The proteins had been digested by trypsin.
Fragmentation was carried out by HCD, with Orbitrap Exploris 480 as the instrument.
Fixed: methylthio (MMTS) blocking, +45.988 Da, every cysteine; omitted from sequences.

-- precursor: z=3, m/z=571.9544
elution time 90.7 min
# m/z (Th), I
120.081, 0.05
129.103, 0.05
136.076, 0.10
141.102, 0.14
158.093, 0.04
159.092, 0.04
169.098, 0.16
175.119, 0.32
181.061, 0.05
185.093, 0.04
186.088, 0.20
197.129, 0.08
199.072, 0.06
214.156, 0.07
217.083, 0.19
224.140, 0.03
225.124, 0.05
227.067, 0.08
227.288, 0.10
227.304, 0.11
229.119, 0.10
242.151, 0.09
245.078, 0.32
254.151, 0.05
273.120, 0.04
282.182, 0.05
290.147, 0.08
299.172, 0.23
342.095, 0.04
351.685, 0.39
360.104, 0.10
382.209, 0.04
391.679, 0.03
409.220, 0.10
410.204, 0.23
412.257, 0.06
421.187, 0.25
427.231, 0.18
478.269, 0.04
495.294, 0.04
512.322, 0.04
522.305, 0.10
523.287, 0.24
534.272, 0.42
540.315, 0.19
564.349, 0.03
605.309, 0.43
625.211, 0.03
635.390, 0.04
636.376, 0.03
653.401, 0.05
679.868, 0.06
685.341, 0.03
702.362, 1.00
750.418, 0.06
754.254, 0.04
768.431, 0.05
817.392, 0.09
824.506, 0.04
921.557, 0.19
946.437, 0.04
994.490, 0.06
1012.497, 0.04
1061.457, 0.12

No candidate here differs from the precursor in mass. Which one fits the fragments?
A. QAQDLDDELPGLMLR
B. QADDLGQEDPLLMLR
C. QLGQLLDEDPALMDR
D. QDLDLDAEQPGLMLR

Select C (QLGQLLDEDPALMDR).

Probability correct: 99%
Peak identities: 141.102 internal-PA-CO, 158.093 y1-NH3, 169.098 internal-PA, 175.119 y1, 186.088 internal-GQ, 214.156 a2, 217.083 internal-DE-CO, 224.140 b2-H2O, 225.124 b2-NH3, 227.067 internal-DE-H2O, 229.119 internal-LD, 242.151 b2, 245.078 internal-DE, 273.120 y2-NH3, 282.182 internal-PAL, 290.147 y2, 299.172 b3, 342.095 internal-DED-H2O, 351.685 y6++, 360.104 internal-DED, 409.220 b4-H2O, 410.204 b4-NH3, 412.257 internal-LGQL, 421.187 y3, 427.231 b4, 512.322 a5, 522.305 b5-H2O, 523.287 b5-NH3, 534.272 y4, 540.315 b5, 605.309 y5, 635.390 b6-H2O, 636.376 b6-NH3, 653.401 b6, 685.341 y6-NH3, 702.362 y6, 750.418 b7-H2O, 768.431 b7, 817.392 y7, 946.437 y8, 994.490 b9-H2O, 1012.497 b9, 1061.457 y9